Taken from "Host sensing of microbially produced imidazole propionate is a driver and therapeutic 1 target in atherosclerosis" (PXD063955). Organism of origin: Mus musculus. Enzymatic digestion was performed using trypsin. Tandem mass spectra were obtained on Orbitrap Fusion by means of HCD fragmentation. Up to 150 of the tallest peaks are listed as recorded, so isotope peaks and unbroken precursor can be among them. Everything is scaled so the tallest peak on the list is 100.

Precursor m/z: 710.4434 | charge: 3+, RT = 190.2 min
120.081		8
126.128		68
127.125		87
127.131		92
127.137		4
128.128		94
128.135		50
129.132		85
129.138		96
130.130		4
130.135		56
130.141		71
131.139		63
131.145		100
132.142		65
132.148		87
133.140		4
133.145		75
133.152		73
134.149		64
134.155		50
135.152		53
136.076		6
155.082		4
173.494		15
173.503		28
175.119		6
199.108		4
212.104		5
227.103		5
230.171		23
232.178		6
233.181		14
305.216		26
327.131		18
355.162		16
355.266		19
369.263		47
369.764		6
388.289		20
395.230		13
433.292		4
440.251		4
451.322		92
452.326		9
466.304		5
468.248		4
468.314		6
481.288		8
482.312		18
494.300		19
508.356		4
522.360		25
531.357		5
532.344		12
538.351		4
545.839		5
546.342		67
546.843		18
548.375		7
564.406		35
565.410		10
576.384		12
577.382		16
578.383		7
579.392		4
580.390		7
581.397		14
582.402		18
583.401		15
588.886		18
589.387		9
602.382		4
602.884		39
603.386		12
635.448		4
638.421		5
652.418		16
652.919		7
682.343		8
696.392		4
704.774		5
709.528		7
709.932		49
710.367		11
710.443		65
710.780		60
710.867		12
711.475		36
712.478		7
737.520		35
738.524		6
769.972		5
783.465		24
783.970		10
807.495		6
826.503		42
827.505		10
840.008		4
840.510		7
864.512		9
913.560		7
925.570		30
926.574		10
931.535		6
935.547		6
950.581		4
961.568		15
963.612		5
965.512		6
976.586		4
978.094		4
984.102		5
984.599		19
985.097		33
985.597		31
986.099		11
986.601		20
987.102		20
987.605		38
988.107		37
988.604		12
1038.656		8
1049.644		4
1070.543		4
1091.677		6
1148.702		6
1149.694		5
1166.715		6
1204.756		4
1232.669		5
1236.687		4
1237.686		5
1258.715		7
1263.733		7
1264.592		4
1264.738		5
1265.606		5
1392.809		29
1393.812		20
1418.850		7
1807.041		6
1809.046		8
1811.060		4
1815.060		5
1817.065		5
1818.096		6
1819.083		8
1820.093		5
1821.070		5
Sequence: (+304.21)-K(+304.21)PEQIVDFLK(+304.21), firm
Mods: a TMTpro tag on the N-terminus, a TMTpro tag on K1 and a TMTpro tag on K10 | Formula: C81[13C]21H168N16[15N]6O25 | Monoisotopic mass: 2128.3078 Da | Precursor mass error: +0.3 ppm | Matched intensity: 70% | Bond coverage: 8 of 9 | Protein match: Serine/threonine-protein phosphatase 6 regulatory subunit 3 (Ppp6r3, Q922D4) | Protein positions: 135-144 | Protein's organism: Mus musculus | Precursor neutral mass: 2128.308 Da | Residues the ladder does not order: P2-E3
Peak annotations:
- Imm-F, 120.08
- reporter ion, 126.13
- reporter ion, 127.13
- reporter ion, 127.13
- reporter ion, 127.14
- reporter ion, 128.13
- reporter ion, 128.14
- reporter ion, 129.13
- reporter ion, 129.14
- reporter ion, 130.13
- reporter ion, 130.14
- reporter ion, 130.14
- reporter ion, 131.14
- reporter ion, 131.15
- reporter ion, 132.14
- reporter ion, 132.15
- reporter ion, 133.14
- reporter ion, 133.15
- reporter ion, 133.15
- reporter ion, 134.15
- reporter ion, 134.16
- reporter ion, 135.15
- int. PE-28, 199.11
- int. PE, 227.10
- whole tag, 305.22
- int. PEQ, 355.16
- b1^2, 369.26
- b1^2 M+1, 369.76
- y1, 451.32
- y1 M+1, 452.33
- int. PEQI, 468.25
- b3^2, 482.31
- b4^2, 546.34
- b4^2 M+1, 546.84
- y2, 564.41
- y2 M+1, 565.41
- b5^2, 602.88
- b5^2 M+1, 603.39
- b6^2, 652.42
- b6^2 M+1, 652.92
- int. PEQIVD, 682.34
- p-17^3, 704.77
- p^3, 710.44
- p^3 M+1, 710.78
- b1, 737.52
- b1 M+1, 738.52
- b8^2, 783.47
- b8^2 M+1, 783.97
- y4, 826.50
- y4 M+1, 827.51
- b9^2, 840.01
- b9^2 M+1, 840.51
- y5, 925.57
- y5 M+1, 926.57
- b3, 963.61
- y6, 1038.66
- b4, 1091.68
- y7-18, 1148.70
- y7, 1166.72
- b5, 1204.76
- y9, 1392.81
- y9 M+1, 1393.81
- b7, 1418.85